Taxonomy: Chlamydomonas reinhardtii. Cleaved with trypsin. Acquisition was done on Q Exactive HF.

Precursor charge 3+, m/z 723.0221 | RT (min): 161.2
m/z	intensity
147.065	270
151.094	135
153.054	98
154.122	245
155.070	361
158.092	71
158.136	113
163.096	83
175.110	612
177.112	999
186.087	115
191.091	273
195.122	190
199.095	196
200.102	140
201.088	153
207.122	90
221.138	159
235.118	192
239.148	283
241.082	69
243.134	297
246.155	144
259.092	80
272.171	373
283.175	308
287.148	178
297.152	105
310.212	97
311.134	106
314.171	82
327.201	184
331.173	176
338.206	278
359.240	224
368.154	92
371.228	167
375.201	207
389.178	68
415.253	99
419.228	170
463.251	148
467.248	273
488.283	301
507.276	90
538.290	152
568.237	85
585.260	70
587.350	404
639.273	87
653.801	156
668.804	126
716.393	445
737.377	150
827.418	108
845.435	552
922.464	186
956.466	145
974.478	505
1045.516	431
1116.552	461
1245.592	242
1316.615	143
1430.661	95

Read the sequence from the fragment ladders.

The neutral mass is 2166.044 Da for the 3+ precursor at m/z 723.0221.

For the y series, read from the C-terminus and start from water plus a proton (19.018):
y2 246.155: +227.137 = maybe A + R, or L/I + N, or Q + V; order not shown
y3 359.240: +113.085 = L/I
y4 488.283: +129.043 = E
y5 587.350: +99.067 = V
y6 716.393: +129.043 = E
y7 845.435: +129.042 = E
y8 974.478: +129.043 = E
y9 1045.516: +71.038 = A
y10 1116.552: +71.036 = A
y11 1245.592: +129.040 = E
y12 1316.615: +71.023 = A
y13 1430.661: +114.046 = N
Between the last y ion and the whole peptide (MH+): 736.39 = a gap of unknown composition

b series read N-terminus first; origin at a proton (1.007):
b? 338.206: +337.199 = a gap of unknown composition
b? 467.248: +129.042 = E
b? 538.290: +71.042 = A
b? 737.377: +199.087 = maybe A + Q; order not shown
b? 922.464: +185.087 = maybe A + N, or G + Q; order not shown

Partial sequence: <337.199>EA<199.087>NAEAAEEEVEL<227.137>. Any L could be I.

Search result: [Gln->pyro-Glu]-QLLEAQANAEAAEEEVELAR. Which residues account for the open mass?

- [Gln->pyro-Glu]-QLL: calculated 337.200, observed 337.199
- QA: calculated 199.096, observed 199.087
- AR: calculated 227.138, observed 227.137
Total: 2166.044 Da calculated, 2166.044 Da from the precursor.

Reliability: very strong, 99%
Marked peaks:
  845.435 y7
  974.478 y8
  1116.552 y10
  716.393 y6
  1045.516 y9
  587.350 y5
  488.283 y4
  338.206 b3
  467.248 b4
  1245.592 y11
  359.240 y3
  922.464 b9
  538.290 b5
  737.377 b7
  956.466 y8-18
  246.155 y2
  1316.615 y12
  827.418 y7-18
  310.212 a3
  1430.661 y13
  314.171 internal LEA
  158.092 y1-17